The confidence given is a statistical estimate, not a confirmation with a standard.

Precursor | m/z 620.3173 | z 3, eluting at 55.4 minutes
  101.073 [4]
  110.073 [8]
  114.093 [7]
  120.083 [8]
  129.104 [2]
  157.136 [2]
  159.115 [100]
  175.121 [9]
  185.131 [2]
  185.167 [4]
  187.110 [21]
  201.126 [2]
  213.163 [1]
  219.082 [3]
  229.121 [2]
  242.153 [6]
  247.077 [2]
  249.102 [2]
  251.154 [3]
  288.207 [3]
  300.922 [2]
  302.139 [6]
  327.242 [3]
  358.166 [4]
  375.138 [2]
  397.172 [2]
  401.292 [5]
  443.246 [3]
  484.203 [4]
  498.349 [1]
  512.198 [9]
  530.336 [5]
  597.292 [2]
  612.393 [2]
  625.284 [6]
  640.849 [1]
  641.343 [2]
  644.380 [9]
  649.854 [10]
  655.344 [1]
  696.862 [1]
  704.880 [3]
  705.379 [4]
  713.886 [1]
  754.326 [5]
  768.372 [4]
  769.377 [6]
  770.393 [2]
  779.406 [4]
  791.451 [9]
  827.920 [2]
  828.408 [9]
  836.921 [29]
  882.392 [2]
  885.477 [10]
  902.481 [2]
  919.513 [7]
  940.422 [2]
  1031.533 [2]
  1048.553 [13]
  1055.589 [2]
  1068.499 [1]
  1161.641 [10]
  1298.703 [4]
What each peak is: 159.115 is a_2 | 836.921 is y_13^2+ | 187.110 is b_2 | 1048.553 is y_8 | 1161.641 is y_9 | 649.854 is y_10^2+ | 512.198 is int DMQH | 644.380 is y_5 | 175.121 is y_1 | 791.451 is y_6 | 828.408 is y_13-17^2+ | 110.073 is Imm-H | 120.083 is Imm-F | 919.513 is y_7 | 302.139 is b_3 | 530.336 is y_4 | 401.292 is y_3 | 705.379 is y_11-17^2+ | 1298.703 is y_10 | 779.406 is y_12^2+ | 101.073 is Imm-Q | 288.207 is y_2 | 219.082 is int DM-28 | 704.880 is y_11-18^2+ | 251.154 is int HL | 1031.533 is y_8-17 | 247.077 is int DM | 397.172 is int MQH | 902.481 is y_7-17 | 641.343 is y_10-17^2+ | 375.138 is int DMQ | 827.920 is y_13-18^2+ | 713.886 is y_11^2+ | 640.849 is y_10-18^2+ | 1068.499 is b_9
Peptide: SVDMQHLEQFNELLR
Est. probability: 0.99
PTMs: none
Formula: C80H127N23O26S
Precursor error: +13.8 ppm
Bond coverage: 13 of 14
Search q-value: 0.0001
Protein match: GNAT family N-acetyltransferase (RAK27_10150, A0AAW9JU23)
Residues: 14-28
Species: Carnobacterium maltaromaticum
Residues whose order the peaks leave open: S1-V2

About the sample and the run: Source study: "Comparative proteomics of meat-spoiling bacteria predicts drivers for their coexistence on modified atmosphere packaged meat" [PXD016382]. Experimental condition: material: bacterial cells; medium: meat simulation medium; time: exponential growth phase. The proteins were cleaved with trypsin. Mass spectrometer Q Exactive HF-X, fragmentation HCD.